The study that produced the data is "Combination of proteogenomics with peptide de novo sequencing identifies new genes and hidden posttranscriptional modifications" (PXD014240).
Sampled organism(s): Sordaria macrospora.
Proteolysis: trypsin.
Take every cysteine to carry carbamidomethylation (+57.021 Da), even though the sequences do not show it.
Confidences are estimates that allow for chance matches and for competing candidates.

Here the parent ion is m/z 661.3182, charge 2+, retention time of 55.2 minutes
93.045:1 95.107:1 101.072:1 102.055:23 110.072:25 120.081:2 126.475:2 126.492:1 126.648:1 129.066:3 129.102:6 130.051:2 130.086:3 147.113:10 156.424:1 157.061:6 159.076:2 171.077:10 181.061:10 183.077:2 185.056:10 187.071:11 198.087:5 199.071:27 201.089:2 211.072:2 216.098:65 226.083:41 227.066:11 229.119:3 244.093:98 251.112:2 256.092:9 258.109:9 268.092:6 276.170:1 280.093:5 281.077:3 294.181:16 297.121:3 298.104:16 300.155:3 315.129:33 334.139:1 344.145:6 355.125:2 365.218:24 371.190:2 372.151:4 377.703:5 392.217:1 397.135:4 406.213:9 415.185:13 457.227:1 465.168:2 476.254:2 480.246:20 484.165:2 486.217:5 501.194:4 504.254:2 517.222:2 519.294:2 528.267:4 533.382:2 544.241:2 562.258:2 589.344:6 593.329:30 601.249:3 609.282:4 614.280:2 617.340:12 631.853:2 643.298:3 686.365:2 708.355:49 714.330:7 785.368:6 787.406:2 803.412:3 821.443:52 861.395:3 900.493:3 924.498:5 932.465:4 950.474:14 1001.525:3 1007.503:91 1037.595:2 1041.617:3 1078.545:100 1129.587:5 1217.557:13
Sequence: NEAGEIDLDAFK - 0.99
Molecular formula: C57H88N14O22 | Calculated mass: 1320.6198 Da | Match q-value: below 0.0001 | Protein match: RNA helicase (SMACR_04342, A0A8S9A3V3) | Position in protein: 576-587 | Protein's organism: Sordaria macrospora | Residues whose order the peaks leave open: N1-E2
What each peak is: 101.072 (int. AG-CO); 102.055 (Imm-E); 120.081 (Imm-F); 129.066 (int. AG); 129.102 (y1-H2O); 130.086 (y1-NH3); 147.113 (y1); 159.076 (int. GE-CO); 183.077 (int. EA-H2O); 187.071 (int. GE); 201.089 (int. EA); 216.098 (a2); 226.083 (b2-H2O); 227.066 (b2-NH3); 229.119 (int. ID); 244.093 (b2); 258.109 (int. EAG); 276.170 (y2-H2O); 294.181 (y2); 297.121 (b3-H2O); 298.104 (b3-NH3); 300.155 (int. GEI); 315.129 (b3); 334.139 (int. DAF); 344.145 (int. DLD); 355.125 (b4-NH3); 365.218 (y3); 371.190 (int. AGEI); 372.151 (b4); 415.185 (int. GEID); 457.227 (int. IDLD); 480.246 (y4); 484.165 (b5-NH3); 501.194 (b5); 504.254 (y9 2+); 593.329 (y5); 614.280 (b6); 708.355 (y6); 821.443 (y7); 932.465 (y8-H2O); 950.474 (y8); 1007.503 (y9); 1078.545 (y10)